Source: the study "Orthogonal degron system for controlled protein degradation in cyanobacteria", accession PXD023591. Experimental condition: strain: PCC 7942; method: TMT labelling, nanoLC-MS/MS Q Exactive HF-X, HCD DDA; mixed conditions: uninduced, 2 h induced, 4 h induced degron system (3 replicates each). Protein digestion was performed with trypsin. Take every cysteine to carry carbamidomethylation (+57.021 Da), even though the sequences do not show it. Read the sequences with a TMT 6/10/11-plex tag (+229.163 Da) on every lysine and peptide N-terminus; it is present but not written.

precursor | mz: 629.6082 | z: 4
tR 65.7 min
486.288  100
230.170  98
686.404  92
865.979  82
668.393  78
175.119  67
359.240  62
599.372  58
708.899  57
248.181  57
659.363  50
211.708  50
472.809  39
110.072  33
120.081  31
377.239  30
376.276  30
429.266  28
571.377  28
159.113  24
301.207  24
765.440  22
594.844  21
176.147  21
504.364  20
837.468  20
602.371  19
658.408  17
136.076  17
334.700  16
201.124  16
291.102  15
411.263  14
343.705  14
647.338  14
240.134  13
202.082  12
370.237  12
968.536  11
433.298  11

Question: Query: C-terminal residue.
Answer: Arginine, symbol R.

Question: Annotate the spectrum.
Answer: 175.119 y1, 201.124 int(LS), 202.082 int(GGS), 230.170 cleaved tag, 301.207 b1, 359.240 y3, 429.266 b2, 472.809 y6²⁺, 486.288 b3, 571.377 a4, 594.844 y8²⁺, 599.372 b4, 658.408 a5, 659.363 y9²⁺, 668.393 b5-H2O, 686.404 b5, 708.899 y10²⁺, 765.440 y11²⁺, 837.468 y13²⁺, 865.979 y14²⁺, 968.536 b9-H2O

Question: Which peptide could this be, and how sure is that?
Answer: AQGLSVGGSLVEEDKLDLAR 99%

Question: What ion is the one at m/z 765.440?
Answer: The ion observed at m/z 765.440 is y11²⁺. It represents the last 11 residues (LVEEDKLDLAR), charge 2+.

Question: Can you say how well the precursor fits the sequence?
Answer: The calculated m/z is 629.6088, so the error is -0.9 ppm.